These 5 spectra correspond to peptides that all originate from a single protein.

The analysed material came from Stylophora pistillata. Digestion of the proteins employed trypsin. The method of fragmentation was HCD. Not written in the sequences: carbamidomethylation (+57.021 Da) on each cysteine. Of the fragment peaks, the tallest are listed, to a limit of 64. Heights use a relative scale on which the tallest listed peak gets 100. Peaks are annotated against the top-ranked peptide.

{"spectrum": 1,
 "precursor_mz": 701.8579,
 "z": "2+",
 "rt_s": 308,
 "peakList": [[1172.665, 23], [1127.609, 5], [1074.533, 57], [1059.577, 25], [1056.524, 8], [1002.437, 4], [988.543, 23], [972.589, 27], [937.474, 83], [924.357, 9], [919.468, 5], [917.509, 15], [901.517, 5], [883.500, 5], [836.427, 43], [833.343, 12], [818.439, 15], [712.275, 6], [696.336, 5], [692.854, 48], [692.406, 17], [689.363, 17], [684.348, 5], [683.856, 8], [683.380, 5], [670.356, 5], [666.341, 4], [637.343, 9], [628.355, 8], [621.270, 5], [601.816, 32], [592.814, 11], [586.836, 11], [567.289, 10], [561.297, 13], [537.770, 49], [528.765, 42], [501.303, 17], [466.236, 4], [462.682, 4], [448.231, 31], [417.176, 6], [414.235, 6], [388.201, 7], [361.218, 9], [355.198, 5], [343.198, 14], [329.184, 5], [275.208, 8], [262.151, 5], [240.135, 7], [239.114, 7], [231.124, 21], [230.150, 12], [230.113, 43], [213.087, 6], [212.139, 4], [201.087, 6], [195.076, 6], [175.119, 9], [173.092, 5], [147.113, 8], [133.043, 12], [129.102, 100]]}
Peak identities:
ion	m/z
y1	175.12
y2	262.15
y3	361.22
y5	561.30
y6	689.36
y7	836.43
y8	937.47
y9	1074.53
y9++	537.77
y10++	601.82
y11++	666.34
b2	201.09
b3	329.18
b4	466.24
b5	567.29
y8-H2O	919.47
y9-H2O	1056.52
y9-H2O++	528.77
y10-H2O++	592.81
b4-H2O	448.23
b6-H2O	696.34
a2	173.09
precursor-H2O++	692.85
int(HT)	239.11
Putative peptide: AEKHTFQAEVSR
Assignment confidence: 99%

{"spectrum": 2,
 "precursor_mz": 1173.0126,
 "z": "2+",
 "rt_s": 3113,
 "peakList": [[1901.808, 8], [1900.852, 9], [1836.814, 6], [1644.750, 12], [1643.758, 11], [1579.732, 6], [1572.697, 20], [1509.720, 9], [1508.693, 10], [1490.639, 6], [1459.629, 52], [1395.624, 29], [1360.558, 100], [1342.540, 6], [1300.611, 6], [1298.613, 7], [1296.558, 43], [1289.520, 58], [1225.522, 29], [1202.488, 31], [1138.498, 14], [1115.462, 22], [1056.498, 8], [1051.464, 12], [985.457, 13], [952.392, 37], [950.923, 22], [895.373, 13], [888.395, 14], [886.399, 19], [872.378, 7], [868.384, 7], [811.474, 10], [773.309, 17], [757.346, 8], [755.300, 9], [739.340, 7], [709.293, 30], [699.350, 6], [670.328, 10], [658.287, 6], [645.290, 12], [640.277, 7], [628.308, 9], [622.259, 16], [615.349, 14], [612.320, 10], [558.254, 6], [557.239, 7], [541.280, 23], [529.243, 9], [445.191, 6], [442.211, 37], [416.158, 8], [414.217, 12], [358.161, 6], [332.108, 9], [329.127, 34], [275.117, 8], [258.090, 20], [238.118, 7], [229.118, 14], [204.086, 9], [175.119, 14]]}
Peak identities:
ion	m/z
y1	175.12
y5	622.26
y6	709.29
y7	895.37
y8	952.39
y9	1115.46
y10	1202.49
y11	1289.52
y12	1360.56
y13	1459.63
y14	1572.70
y15	1643.76
y17	1900.85
y17++	950.92
b2	229.12
b3	358.16
b4	445.19
b7	773.31
b8	886.40
b9	985.46
b10	1056.50
y6-CH4SO	645.29
y8-CH4SO	888.40
y9-CH4SO	1051.46
y10-CH4SO	1138.50
y11-CH4SO	1225.52
y12-CH4SO	1296.56
y12-H2O	1342.54
y13-CH4SO	1395.62
b7-H2O	755.30
b8-H2O	868.38
int(PC)	258.09
int(PCA)	329.13
int(DES)	332.11
int(SPCA)	416.16
int(PCAL)	442.21
int(PCALV)	541.28
int(PCALVA)	612.32
y15 M+1	1644.75
Putative peptide: LDESPCALVASSYGWSGNM[Oxidation]ER
Assignment confidence: 99%

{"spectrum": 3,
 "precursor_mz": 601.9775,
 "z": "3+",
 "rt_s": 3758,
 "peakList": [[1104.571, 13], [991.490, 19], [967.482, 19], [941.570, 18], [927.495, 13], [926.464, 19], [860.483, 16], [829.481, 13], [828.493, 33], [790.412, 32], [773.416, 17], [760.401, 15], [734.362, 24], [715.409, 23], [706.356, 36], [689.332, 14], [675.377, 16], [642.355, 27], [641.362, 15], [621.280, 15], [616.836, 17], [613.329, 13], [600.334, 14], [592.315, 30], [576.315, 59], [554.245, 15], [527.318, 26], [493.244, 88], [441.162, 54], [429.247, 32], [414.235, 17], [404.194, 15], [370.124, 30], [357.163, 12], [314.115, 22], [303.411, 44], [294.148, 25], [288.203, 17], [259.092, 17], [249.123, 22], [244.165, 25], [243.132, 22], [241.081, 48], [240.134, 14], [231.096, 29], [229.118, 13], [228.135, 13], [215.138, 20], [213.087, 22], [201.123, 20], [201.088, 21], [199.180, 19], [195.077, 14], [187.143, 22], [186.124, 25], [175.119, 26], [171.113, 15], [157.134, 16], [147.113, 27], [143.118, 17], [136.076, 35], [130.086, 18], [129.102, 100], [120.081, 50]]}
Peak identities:
ion	m/z
y1	147.11
y2	294.15
y4	493.24
y5	592.32
y6	706.36
y9	991.49
y10	1104.57
y11++	616.84
y14++	773.42
b2	259.09
y1-H2O	129.10
y1-NH3	130.09
y3-H2O	404.19
y4-CH4SO	429.25
y6-CH4SO	642.36
y6-NH3	689.33
y9-CH4SO	927.50
b2-H2O	241.08
b3-H2O	370.12
b4-H2O	441.16
b5-H2O	554.25
b9-H2O	967.48
a2	231.10
int(KLDG)	414.24
Putative peptide: EEEAIKLDGLNVAQM[Oxidation]K
Assignment confidence: 99%

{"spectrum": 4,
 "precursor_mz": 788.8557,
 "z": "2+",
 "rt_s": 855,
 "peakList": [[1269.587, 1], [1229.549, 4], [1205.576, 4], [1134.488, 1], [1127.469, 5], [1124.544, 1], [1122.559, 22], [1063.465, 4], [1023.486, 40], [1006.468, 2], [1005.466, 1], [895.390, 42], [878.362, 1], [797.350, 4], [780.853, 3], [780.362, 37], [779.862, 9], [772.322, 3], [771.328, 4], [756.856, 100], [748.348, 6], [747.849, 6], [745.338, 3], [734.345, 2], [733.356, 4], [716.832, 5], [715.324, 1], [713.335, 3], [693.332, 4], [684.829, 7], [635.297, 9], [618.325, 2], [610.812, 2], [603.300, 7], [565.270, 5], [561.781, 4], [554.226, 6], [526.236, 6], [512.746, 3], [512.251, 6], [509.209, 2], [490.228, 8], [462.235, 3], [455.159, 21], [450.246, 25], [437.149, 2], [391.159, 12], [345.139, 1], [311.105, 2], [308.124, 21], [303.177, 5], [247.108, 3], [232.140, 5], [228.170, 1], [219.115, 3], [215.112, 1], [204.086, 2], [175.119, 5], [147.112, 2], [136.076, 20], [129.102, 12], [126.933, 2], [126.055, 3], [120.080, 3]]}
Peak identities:
ion	m/z
y1	175.12
y2	232.14
y3	303.18
y4	450.25
y5	565.27
y6	693.33
y7	780.36
y8	895.39
y9	1023.49
y9++	512.25
y10	1122.56
y10++	561.78
y11	1269.59
y11++	635.30
y12++	716.83
y13++	745.34
b3	308.12
b4	455.16
b5	554.23
b7	797.35
b10	1127.47
y2-NH3	215.11
y8-NH3	878.36
y9-H2O	1005.47
y9-NH3	1006.47
y11-CH4SO++	603.30
y12-CH4SO++	684.83
b4-CH4SO	391.16
b4-H2O	437.15
b5-CH4SO	490.23
b6-CH4SO	618.33
b7-CH4SO	733.36
b10-CH4SO	1063.47
a5	526.24
precursor-CH4SO++	756.86
int(FA)	219.12
int(VK)	228.17
int(YM[Oxidation])	311.11
imm F	120.08
imm Y	136.08
Putative peptide: SGYM[Oxidation]VKDSQDFAGR
Assignment confidence: 99%

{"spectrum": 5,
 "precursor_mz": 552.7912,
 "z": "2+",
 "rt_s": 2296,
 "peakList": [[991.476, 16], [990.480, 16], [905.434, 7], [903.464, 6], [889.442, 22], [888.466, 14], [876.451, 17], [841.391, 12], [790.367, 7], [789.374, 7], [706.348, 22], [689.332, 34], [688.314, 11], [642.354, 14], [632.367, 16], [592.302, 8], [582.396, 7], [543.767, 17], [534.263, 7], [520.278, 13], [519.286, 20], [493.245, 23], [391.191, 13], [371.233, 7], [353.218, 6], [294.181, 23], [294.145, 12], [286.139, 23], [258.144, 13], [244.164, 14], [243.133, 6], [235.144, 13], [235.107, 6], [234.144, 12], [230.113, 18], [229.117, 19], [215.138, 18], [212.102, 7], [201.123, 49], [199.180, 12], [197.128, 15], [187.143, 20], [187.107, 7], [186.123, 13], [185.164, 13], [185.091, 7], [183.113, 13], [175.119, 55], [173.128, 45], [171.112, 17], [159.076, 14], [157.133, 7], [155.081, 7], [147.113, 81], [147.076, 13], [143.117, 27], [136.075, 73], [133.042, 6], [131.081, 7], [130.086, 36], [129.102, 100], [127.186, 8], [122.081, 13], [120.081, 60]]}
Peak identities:
ion	m/z
y1	147.11
y2	294.15
y4	493.25
y5	592.30
y6	706.35
y8	876.45
y9	991.48
b2	229.12
b3	286.14
y1-H2O	129.10
y1-NH3	130.09
y6-CH4SO	642.35
y6-NH3	689.33
a2	201.12
a3	258.14
Putative peptide: LDGLNVAQM[Oxidation]K
Assignment confidence: 99%

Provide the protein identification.
Endoplasmin (Hsp90b1, A0A2B4RPD3).

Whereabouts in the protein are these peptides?
EEEAIKLDGLNVAQMK (59-74), LDGLNVAQMK (65-74), AEKHTFQAEVSR (80-91), LDESPCALVASSYGWSGNMER (669-689), SGYMVKDSQDFAGR (754-767).

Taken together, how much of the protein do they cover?
Coverage = 63/855 residues = 7%.